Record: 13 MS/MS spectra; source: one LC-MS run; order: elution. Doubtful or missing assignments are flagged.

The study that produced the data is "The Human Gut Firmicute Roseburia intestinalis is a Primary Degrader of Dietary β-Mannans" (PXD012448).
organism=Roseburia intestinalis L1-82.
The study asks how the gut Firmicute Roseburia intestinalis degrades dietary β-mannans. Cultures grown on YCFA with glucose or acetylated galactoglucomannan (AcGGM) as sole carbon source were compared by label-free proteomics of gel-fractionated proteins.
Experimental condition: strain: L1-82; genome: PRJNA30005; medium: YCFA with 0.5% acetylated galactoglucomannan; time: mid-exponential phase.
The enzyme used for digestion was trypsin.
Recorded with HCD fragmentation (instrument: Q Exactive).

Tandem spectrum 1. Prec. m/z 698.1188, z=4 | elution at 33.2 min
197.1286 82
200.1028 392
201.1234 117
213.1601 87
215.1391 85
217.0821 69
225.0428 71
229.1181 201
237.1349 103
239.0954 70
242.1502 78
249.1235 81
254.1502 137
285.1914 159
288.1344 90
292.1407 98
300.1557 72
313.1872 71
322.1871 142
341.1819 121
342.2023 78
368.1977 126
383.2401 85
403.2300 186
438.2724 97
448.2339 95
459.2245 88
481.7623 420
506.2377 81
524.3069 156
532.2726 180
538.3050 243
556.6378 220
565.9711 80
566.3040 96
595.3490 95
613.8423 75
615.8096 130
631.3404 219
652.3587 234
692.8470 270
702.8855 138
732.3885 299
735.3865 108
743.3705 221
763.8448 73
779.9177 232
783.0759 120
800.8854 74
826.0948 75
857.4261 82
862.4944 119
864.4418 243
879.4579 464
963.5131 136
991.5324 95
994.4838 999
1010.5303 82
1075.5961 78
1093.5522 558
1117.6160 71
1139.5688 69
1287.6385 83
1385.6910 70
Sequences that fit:
1) AGALEHRINIIDTPGHVDFTVEVER at M+1	99%
Share of listed intensity explained: 72%
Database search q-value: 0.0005
Peak assignments: y8 (994.4838), y9 (1093.5522), y7 (879.4579), b9 2+ (481.7623), b3 (200.1028), y6 (732.3885), y12 2+ (692.8470), b10 2+ (538.3050), b12 2+ (652.3587), b15 2+ (779.9177), y13 2+ (743.3705), y5 (631.3404), internal ID (229.1181), y3 (403.2300), y4 (532.2726), a4 (285.1914), b13 2+ (702.8855), y10 2+ (615.8096), b7 2+ (368.1977), y20 3+ (783.0759), internal TV (201.1234), b7 (735.3865), internal HV (237.1349), internal PGH (292.1407), b16 3+ iso1 (566.3040), y11 (1287.6385), y15 2+ (857.4261), internal PGHVD (506.2377), internal FT (249.1235), b16 3+ (565.9711), internal GAL (242.1502), b10 (1075.5961), internal IID (342.2023), y21 3+ (826.0948), y14 2+ (800.8854), b4 (313.1872), internal DT (217.0821)

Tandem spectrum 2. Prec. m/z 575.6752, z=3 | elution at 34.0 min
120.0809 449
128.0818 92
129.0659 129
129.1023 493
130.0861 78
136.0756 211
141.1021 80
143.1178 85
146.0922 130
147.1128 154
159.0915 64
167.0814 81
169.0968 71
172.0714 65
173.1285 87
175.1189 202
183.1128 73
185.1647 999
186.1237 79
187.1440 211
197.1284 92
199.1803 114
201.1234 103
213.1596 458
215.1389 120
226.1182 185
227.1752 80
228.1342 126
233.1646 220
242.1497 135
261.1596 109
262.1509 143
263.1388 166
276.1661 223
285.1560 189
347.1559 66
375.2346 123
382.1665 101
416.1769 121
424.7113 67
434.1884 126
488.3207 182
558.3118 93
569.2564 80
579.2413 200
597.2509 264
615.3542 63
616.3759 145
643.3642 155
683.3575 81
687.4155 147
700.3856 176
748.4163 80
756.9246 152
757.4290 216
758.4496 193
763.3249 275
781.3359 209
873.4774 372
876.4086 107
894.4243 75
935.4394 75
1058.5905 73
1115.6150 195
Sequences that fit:
1) VILNGLGK[Carbamidomethyl]DAAQIISR	90%
Precursor mass error: +5.4 ppm
Share of listed intensity explained: 42%
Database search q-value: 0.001
Peak assignments: a2 (185.1647), b2 (213.1596), y8 (873.4774), y14 2+ iso1 (757.4290), y1 (175.1189), y10 (1115.6150), y7 (758.4496), internal LNG (285.1560), y4 (488.3207), y13 2+ (700.3856), y12 2+ (643.3642), y14 2+ (756.9246), y6 (687.4155), y5 (616.3759), y2 (262.1509), internal GLG (228.1342), y3 (375.2346), y10 2+ (558.3118), y14-NH3 2+ (748.4163), y9 (1058.5905)

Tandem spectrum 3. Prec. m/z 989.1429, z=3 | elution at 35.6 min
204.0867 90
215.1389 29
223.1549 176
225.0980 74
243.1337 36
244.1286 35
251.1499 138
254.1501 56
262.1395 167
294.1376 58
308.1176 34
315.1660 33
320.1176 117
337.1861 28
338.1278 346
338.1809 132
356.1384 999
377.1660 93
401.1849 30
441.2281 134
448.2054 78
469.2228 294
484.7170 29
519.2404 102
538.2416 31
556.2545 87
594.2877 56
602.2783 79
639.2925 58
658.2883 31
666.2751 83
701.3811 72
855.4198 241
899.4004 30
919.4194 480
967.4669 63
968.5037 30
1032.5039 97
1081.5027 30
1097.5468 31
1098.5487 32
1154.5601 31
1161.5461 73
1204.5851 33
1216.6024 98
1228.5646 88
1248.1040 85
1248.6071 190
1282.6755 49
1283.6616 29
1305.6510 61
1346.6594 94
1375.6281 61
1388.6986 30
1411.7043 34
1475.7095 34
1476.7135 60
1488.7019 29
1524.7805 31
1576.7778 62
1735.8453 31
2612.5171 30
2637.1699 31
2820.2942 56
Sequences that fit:
1) MSHISTGGGASLEFLEGKELPGVM[Oxidation]AADDK at M+2	99%
Share of listed intensity explained: 83%
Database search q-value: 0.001
Peak assignments: b3 (356.1384), y9 (919.4194), b3-H2O (338.1278), b4 (469.2228), y9-CH4SO (855.4198), y25 2+ iso1 (1248.6071), internal HI-CO (223.1549), y2 (262.1395), internal HI (251.1499), a4 (441.2281), internal SHI (338.1809), y5 (519.2404), y10 (1032.5039), y13 (1346.6594), y3 (377.1660), b13 (1228.5646), b5 (556.2545), y25 2+ (1248.1040), y6 (666.2751), y6-CH4SO (602.2783), y4 (448.2054), internal SH (225.0980), y11 (1161.5461), b14 (1375.6281), y14 iso1 (1476.7135), b6-H2O (639.2925), internal PGV (254.1501), internal LE (243.1337), y2-H2O (244.1286), y14-CH4SO (1411.7043), y14 (1475.7095), internal EGK (315.1660), y24 2+ (1204.5851), y11-CH4SO iso1 (1098.5487), y16 (1735.8453), b5-H2O (538.2416), y11-CH4SO (1097.5468), y15-CH4SO (1524.7805), internal PGVM[Oxidation] (401.1849), b12-H2O (1081.5027), b10 (899.4004), y10-CH4SO (968.5037), internal LE-CO (215.1389), b15 (1488.7019), b11-H2O 2+ (484.7170)

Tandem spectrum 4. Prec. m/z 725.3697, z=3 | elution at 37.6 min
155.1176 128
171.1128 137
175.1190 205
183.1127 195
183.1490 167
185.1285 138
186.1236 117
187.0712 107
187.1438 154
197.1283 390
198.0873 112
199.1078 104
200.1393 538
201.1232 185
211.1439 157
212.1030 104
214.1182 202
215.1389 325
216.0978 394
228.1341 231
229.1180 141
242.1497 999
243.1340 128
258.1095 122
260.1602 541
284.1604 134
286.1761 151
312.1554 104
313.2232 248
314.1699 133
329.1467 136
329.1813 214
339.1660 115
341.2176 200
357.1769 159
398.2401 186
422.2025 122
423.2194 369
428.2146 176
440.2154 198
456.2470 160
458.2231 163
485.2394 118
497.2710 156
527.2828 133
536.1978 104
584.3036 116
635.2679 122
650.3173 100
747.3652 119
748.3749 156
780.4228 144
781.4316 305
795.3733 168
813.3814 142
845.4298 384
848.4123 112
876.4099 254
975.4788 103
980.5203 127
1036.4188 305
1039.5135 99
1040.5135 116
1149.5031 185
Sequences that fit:
1) EINTIGVLTSGGDAPGM[Oxidation]NAAIR at M+1	90%
Share of listed intensity explained: 22%
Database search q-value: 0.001
Peak assignments: y8 (845.4298), y8 2+ (423.2194), a2 (215.1389), y8-CH4SO (781.4316), a3 (329.1813), y1 (175.1190), b4-H2O (440.2154), b4 (458.2231), b3 (357.1769), y7 (748.3749), b2 (243.1340), b3-H2O (339.1660)

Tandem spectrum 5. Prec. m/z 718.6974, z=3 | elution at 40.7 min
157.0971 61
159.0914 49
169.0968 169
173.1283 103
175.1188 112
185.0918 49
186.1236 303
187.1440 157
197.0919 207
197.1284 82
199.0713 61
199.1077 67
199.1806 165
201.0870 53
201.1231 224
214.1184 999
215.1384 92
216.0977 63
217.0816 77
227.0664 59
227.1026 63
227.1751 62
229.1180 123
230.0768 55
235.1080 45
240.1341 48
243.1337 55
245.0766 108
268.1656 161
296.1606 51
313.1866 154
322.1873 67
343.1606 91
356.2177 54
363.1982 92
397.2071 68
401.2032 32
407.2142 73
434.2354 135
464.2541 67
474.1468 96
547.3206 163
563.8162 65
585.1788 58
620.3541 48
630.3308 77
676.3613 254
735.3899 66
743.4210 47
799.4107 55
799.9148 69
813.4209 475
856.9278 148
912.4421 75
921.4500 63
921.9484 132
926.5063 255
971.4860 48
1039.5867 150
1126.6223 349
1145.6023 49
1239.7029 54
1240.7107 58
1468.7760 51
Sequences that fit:
1) SLAEIEEVEPEPSLGNGGLGR at M+1	75%
2) anything else	25%
Peak assignments: y9-NH3 (813.4209), b2 (201.1231), y1 (175.1188), a2 (173.1283), y7 (630.3308), y9-NH3 2+ (407.2142), y10 2+ (464.2541), y8 (743.4210), b4 (401.2032)

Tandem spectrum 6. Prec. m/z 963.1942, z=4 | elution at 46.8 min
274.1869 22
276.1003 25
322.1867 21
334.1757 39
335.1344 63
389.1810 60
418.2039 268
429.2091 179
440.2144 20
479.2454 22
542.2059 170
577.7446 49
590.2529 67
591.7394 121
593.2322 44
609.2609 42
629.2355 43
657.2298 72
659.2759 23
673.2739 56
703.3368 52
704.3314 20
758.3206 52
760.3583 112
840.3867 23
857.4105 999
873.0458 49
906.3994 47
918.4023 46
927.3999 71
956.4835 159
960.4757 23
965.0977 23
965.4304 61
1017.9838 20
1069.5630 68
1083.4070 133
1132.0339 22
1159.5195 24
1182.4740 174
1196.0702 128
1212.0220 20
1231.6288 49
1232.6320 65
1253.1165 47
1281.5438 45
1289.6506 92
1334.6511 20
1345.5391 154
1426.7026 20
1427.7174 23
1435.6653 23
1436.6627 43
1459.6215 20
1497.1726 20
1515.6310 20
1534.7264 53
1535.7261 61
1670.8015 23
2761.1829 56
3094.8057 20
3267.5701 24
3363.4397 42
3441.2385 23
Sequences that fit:
1) M[Oxidation]QEDHPDVDVYIGALDDHLNEHGYIVPGLGDAGDR at M+1	99%
Share of listed intensity explained: 79%
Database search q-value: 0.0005
Peak assignments: y9 (857.4105), y4 (418.2039), y9 2+ (429.2091), b10 (1182.4740), b9 2+ (542.2059), y10 (956.4835), b11 (1345.5391), b9 (1083.4070), y23 2+ (1196.0702), b10 2+ (591.7394), y8 (760.3583), y13 (1289.6506), b5 (657.2298), b24 3+ (927.3999), y11 (1069.5630), y6 (590.2529), y12 (1232.6320), b25 3+ iso1 (965.4304), b11 2+ (673.2739), b13 2+ (758.3206), y7 (703.3368), b23 3+ (873.0458), b11-CH4SO (1281.5438), b5-CH4SO (593.2322), a5 (629.2355), internal YIG (334.1757), b2 (276.1003), y9-NH3 (840.3867), y14 iso1 (1427.7174), y18 2+ (960.4757), b25 3+ (965.0977), y21 2+ (1132.0339), internal PGLGD (440.2144), b21 2+ (1212.0220), y14 (1426.7026), b13 (1515.6310), y19 2+ (1017.9838)

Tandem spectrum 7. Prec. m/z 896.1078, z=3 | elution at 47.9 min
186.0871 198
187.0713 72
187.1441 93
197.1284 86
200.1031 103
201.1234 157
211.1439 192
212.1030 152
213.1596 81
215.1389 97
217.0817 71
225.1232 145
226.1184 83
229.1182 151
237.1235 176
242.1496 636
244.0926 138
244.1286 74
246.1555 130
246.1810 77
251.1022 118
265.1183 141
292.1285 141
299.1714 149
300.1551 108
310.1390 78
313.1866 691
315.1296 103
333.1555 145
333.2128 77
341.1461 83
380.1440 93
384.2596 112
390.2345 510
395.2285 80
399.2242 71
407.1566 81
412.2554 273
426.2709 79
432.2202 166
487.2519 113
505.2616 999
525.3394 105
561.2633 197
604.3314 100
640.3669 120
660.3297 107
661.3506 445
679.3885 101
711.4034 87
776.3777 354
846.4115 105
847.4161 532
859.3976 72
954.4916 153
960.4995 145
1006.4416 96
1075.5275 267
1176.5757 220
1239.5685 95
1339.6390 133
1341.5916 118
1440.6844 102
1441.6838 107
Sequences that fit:
1) IQAVLDAGADYQTYTDIADGVN[Deamidated]GSVK at M+1	90%
Share of listed intensity explained: 77%
Peak assignments: y5 (505.2616), b3 (313.1866), b2 (242.1496), y9 (847.4161), y4 (390.2345), y7 (661.3506), y8 (776.3777), b4 (412.2554), y11 (1075.5275), y12 (1176.5757), internal TY-CO (237.1235), internal LD-CO (201.1234), b10 (954.4916), internal LD (229.1182), internal QAV (299.1714), b2-NH3 (225.1232), y10 (960.4995), internal YQ (292.1285), internal TY (265.1183), internal DAG (244.0926), y13 (1339.6390), b6 (640.3669), y5-H2O (487.2519), a4 (384.2596), internal LDA (300.1551), y14 iso1 (1441.6838), b5 (525.3394), internal QA (200.1031), internal DAGA (315.1296), y14 (1440.6844), y6 (604.3314), internal YTD (380.1440), b7 (711.4034), internal DYQ (407.1566), internal VL (213.1596), b4-NH3 (395.2285), y3 (333.2128), y2 (246.1810), y5-H2O 2+ (244.1286), internal DA (187.0713), internal TD (217.0817), internal AVLD (399.2242)

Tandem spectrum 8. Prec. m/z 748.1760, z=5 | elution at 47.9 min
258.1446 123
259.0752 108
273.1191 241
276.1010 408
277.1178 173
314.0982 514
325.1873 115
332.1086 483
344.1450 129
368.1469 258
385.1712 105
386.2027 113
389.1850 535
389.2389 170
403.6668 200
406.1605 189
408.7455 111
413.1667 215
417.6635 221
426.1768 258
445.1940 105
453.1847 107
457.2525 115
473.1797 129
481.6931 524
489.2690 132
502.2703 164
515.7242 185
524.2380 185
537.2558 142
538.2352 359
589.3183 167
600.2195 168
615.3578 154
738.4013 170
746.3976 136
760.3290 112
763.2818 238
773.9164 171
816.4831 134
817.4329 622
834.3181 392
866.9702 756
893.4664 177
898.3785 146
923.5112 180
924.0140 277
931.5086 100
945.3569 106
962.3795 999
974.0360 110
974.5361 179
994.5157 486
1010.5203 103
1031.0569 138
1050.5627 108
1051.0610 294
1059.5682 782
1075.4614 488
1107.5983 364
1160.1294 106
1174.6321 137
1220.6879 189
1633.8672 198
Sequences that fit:
1) SNNHM[Oxidation]YAQIIDDTVGNTLVSASTLDKDVKAELEK at M+1	99%
Share of listed intensity explained: 68%
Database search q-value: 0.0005
Peak assignments: b8 (962.3795), y20 2+ (1059.5682), y16 2+ (866.9702), y15 2+ (817.4329), b8 2+ (481.6931), internal DDT-H2O (314.0982), b9 (1075.4614), internal DDT (332.1086), b7 (834.3181), b9 2+ (538.2352), y20-NH3 2+ (1051.0610), y17 2+ iso1 (924.0140), internal GNT (273.1191), b6 (763.2818), b7 2+ (417.6635), y15 (1633.8672), y17 2+ (923.5112), y18 2+ iso1 (974.5361), y14 2+ (773.9164), y3 (389.2389), y13 2+ (738.4013), b5 (600.2195), y5 (589.3183), b8-CH4SO (898.3785), y19 2+ (1031.0569), y10 (1174.6321), y7 (816.4831), b8-NH3 2+ (473.1797), internal IDD (344.1450), y2-H2O (258.1446), y8-H2O 2+ (457.2525), internal GNTL (386.2027), b13 2+ (760.3290), y7 2+ (408.7455), y18 2+ (974.0360), y20-H2O 2+ (1050.5627), b4 (453.1847), b8-NH3 (945.3569), internal IDDT (445.1940), y8 (931.5086)

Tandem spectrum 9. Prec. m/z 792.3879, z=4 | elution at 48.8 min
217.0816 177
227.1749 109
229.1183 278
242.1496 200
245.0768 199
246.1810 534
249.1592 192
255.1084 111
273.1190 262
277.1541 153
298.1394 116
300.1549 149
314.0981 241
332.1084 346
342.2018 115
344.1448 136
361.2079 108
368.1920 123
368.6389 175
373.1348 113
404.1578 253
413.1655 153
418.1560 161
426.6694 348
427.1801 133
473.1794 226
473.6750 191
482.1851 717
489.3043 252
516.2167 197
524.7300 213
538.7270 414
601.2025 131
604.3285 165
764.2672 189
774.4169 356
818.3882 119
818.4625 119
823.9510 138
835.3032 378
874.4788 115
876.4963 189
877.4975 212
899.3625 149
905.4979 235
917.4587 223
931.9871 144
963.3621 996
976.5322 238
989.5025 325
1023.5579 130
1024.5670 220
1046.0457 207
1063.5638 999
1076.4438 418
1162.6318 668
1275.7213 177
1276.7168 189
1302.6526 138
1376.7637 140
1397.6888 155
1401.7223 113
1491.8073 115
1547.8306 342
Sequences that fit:
1) SN[Deamidated]NHM[Oxidation]YAQIIDDTVGNTLVSASTLDKDVK	50%
2) SNN[Deamidated]HM[Oxidation]YAQIIDDTVGNTLVSASTLDKDVK	50%
Peak assignments for the leading candidate: y10 (1063.5638), b8 (963.3621), b8 2+ (482.1851), y11 (1162.6318), y2 (246.1810), b9 (1076.4438), b9 2+ (538.7270), b7 (835.3032), y15 2+ (774.4169), internal DDT (332.1084), y15 (1547.8306), y19 2+ (989.5025), internal ID (229.1183), internal GNT (273.1190), y4 (489.3043), internal DDT-H2O (314.0981), y9 (976.5322), y8 (905.4979), b8-H2O 2+ (473.1794), y20 2+ (1046.0457), internal QI (242.1496), b8-NH3 2+ (473.6750), y12 iso1 (1276.7168), b6 (764.2672), internal DT (217.0816), y12 (1275.7213), y5 (604.3285), b7 2+ (418.1560), b8-CH4SO (899.3625), y18 2+ (931.9871), y13 (1376.7637), y16 2+ (823.9510), internal IDD (344.1448), b5 (601.2025), y7 (818.4625), y17 2+ (874.4788), internal IID (342.2018), internal GNT-H2O (255.1084), internal II (227.1749), y3 (361.2079)

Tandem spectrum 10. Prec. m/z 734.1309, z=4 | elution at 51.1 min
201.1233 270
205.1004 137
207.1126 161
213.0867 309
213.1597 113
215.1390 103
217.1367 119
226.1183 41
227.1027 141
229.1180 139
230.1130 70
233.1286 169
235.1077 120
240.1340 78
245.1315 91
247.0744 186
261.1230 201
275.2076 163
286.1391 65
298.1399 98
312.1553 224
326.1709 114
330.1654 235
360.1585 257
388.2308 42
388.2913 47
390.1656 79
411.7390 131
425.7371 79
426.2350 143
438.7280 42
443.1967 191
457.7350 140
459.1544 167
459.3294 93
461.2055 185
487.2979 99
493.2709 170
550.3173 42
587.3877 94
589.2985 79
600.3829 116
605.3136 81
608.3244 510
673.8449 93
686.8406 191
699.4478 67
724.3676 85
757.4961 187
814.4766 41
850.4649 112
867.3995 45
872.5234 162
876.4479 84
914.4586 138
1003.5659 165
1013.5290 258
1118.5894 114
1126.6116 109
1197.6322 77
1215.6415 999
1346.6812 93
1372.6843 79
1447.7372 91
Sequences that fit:
1) YPEAKPDLVLMDITMPDMDGIQALKK at M+1	99%
Share of listed intensity explained: 81%
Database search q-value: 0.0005
Peak assignments: y11 (1215.6415), y11 2+ (608.3244), internal PD (213.0867), internal DL-CO (201.1233), b9 (1013.5290), internal LMD (360.1585), internal DIT (330.1654), internal DIT-H2O (312.1553), b2 (261.1230), b4-H2O (443.1967), b12 2+ (686.8406), y7 (757.4961), internal MD (247.0744), b4 (461.2055), a2 (233.1286), internal PDMD (459.1544), y9 (1003.5659), y2 (275.2076), y8 (872.5234), internal PEAK (426.2350), internal PE (227.1027), b8 2+ (457.7350), internal DL (229.1180), b8 (914.4586), internal LM-CO (217.1367), y10 (1118.5894), internal PDL (326.1709), internal LV (213.1597), b10 (1126.6116), internal IT (215.1390), internal PEA (298.1399), y5 (587.3877), y12 (1346.6812), y12 2+ (673.8449), y4 (459.3294), internal LM (245.1315), y13 (1447.7372), y13 2+ (724.3676), b12 (1372.6843), b5 (589.2985), b3 (390.1656), y11-H2O (1197.6322), internal DGI (286.1391), y3 (388.2913)

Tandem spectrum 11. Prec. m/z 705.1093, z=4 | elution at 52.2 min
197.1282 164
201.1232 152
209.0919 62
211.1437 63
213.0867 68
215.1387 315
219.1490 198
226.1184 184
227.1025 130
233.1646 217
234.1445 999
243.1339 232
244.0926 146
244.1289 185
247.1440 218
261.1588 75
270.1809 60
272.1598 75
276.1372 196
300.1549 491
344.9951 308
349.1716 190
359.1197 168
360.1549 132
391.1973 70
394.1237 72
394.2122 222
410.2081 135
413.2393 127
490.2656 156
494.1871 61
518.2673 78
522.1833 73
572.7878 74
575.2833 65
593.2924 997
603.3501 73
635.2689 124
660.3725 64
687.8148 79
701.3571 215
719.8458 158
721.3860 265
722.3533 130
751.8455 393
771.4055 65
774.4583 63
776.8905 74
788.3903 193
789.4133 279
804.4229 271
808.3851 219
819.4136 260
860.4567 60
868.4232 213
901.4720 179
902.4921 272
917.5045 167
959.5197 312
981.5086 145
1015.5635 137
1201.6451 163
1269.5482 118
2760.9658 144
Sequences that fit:
1) GEIFDKVLGLELGADDYIM[Oxidation]KPFDSK at M+1	99%
Share of listed intensity explained: 67%
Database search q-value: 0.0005
Peak assignments: y2 (234.1445), y5 (593.2924), b3 (300.1549), y13 2+ (751.8455), internal EI-CO (215.1387), b9 (959.5197), b7 (789.4133), b8 (902.4921), y7-CH4SO (804.4229), y6 (721.3860), internal EI (243.1339), y14 2+ (808.3851), internal IF-CO (233.1646), y7 (868.4232), internal M[Oxidation]K (276.1372), y3 (349.1716), internal DK (244.1289), internal GADD (359.1197), y8-CH4SO (917.5045), b11 (1201.6451), y13-CH4SO 2+ (719.8458), internal FDKV (490.2656), internal GAD (244.0926), y8 (981.5086), internal PFD (360.1549), internal LGLE (413.2393), y11 2+ (687.8148), a3 (272.1598), internal IF (261.1588), y9 2+ (572.7878), internal DDY (394.1237), internal FDK (391.1973), y5-H2O (575.2833), b7-H2O (771.4055), internal VLG (270.1809)

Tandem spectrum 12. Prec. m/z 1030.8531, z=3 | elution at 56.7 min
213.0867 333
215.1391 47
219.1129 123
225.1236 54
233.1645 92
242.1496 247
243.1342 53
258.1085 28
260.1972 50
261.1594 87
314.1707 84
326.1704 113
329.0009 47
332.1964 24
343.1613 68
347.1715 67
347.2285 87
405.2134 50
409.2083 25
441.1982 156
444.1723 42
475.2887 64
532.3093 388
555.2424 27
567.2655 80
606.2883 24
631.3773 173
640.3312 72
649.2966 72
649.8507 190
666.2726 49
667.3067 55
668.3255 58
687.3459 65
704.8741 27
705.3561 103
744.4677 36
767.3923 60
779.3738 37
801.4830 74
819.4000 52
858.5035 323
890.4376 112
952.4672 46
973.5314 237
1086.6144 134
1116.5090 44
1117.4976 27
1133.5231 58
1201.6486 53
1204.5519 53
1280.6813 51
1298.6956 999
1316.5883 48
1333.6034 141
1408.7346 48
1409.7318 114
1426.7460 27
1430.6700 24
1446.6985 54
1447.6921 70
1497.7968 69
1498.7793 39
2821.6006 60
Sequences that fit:
1) IQYGGSVNAGN[Deamidated]AAELFAQPDIDGGLVGGASLK	85%
2) anything else	15%
Precursor mass error: +2.2 ppm
Share of listed intensity explained: 86%
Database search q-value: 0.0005
Peak assignments: y14 (1298.6956), y6 (532.3093), internal PD (213.0867), y10 (858.5035), b2 (242.1496), y11 (973.5314), y14 2+ (649.8507), y7 (631.3773), internal PDID (441.1982), b14 (1333.6034), y12 (1086.6144), internal FA (219.1129), y15-NH3 (1409.7318), internal PDI (326.1704), b9 (890.4376), b7 (705.3561), internal LF-CO (233.1645), y3 (347.2285), internal LF (261.1594), internal AEL (314.1707), y9 (801.4830), b15 iso1 (1447.6921), y16 (1497.7968), internal IDGG (343.1613), internal FAQ (347.1715), b7-H2O (687.3459), y5 (475.2887), b12 (1133.5231), b15 (1446.6985), b2-NH3 (225.1236), b13 (1204.5519), y13 (1201.6486), internal EL (243.1342), b8 (819.4000), y14-H2O (1280.6813), b3 (405.2134), y2 (260.1972), y15-H2O (1408.7346), internal EL-CO (215.1391), y8 (744.4677), internal N[Deamidated]AA (258.1085), internal PDIDGG (555.2424), y15 (1426.7460), y15-H2O 2+ (704.8741), b6 (606.2883), internal LFA (332.1964)

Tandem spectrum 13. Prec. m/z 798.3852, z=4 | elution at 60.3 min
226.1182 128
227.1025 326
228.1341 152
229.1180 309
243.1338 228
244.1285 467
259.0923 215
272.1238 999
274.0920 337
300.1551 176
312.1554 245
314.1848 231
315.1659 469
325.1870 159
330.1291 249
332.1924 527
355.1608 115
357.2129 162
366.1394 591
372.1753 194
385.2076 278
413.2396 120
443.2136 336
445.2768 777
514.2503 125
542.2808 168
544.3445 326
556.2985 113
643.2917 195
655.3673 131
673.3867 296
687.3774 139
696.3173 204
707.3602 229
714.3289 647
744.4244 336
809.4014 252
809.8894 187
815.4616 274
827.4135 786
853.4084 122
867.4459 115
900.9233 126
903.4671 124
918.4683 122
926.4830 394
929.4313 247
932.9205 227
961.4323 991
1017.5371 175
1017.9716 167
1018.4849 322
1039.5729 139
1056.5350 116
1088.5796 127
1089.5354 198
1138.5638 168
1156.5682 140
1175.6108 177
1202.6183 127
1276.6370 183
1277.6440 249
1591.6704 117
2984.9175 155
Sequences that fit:
1) N[Deamidated]GVIEEALVETIGC[Carbamidomethyl]SGM[Oxidation]THSAAMAAEVLQGK	98%
Precursor mass error: +3.9 ppm
Share of listed intensity explained: 70%
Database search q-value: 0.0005
Peak assignments: b3 (272.1238), y19 2+ (961.4323), b8 (827.4135), y4 (445.2768), b7 (714.3289), y3 (332.1924), y3-NH3 (315.1659), a3 (244.1285), b9 (926.4830), internal IEEA (443.2136), y7 (744.4244), y5 (544.3445), internal VE (229.1180), y6 (673.3867), b4 (385.2076), y8 (815.4616), internal EEA (330.1291), y19-CH4SO 2+ (929.4313), y3-H2O (314.1848), y14 2+ (707.3602), internal IE (243.1338), y18 2+ (932.9205), internal EE (259.0923), b7-H2O (696.3173), b6 (643.2917), internal IEE (372.1753), y12 (1175.6108), internal AEV (300.1551), y10 (1017.5371), b11-H2O (1138.5638), y20 2+ (1017.9716), a4 (357.2129), b11 (1156.5682), y11 (1088.5796), y18-CH4SO 2+ (900.9233), b5 (514.2503), internal EALV (413.2396)